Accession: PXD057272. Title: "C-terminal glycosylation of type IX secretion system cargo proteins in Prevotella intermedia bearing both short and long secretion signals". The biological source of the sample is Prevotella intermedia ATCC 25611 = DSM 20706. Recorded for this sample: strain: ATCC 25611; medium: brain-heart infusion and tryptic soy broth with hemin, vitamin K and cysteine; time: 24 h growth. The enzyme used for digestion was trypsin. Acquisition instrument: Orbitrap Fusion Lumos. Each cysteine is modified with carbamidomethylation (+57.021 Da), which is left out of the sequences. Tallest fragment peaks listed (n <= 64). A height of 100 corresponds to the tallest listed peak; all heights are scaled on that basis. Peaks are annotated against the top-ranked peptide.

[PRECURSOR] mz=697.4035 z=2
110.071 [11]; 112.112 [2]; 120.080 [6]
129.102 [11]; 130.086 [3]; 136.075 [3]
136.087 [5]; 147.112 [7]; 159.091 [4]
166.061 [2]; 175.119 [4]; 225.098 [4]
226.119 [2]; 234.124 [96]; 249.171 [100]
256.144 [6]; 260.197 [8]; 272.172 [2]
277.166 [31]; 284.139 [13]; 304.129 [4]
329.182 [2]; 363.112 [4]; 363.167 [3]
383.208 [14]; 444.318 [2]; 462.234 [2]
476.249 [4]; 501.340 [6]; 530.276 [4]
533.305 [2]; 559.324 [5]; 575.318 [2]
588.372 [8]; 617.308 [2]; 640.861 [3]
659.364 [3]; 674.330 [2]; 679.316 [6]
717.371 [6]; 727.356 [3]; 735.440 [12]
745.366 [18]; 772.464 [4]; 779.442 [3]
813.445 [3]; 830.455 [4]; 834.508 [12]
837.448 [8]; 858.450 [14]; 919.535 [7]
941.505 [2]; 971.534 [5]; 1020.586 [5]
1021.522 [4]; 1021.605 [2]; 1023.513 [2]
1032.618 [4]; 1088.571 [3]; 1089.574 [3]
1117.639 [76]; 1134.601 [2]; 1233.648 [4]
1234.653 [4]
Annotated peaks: 249.171 = a2; 1117.639 = y10; 277.166 = b2; 383.208 = internal-PWV; 284.139 = internal-PW; 834.508 = y8; 735.440 = y7; 129.102 = y1-H2O; 110.071 = immonium H; 588.372 = y6; 260.197 = y2; 147.112 = y1; 501.340 = y5; 120.080 = immonium F; 256.144 = internal-PW-CO; 1020.586 = y9; 559.324 = y10 2+; 159.091 = immonium W; 530.276 = internal-PWVF; 1021.522 = b9; 363.167 = internal-FSGA; 130.086 = y1-NH3; 659.364 = b5; 1134.601 = b10; 329.182 = internal-SGAI; 112.112 = a1; 444.318 = y4; 617.308 = internal-PWVFS; 674.330 = internal-PWVFSG
Candidates: {"(+26)-LHPWVFSGAILK": "75%", "something unlisted": "25%"}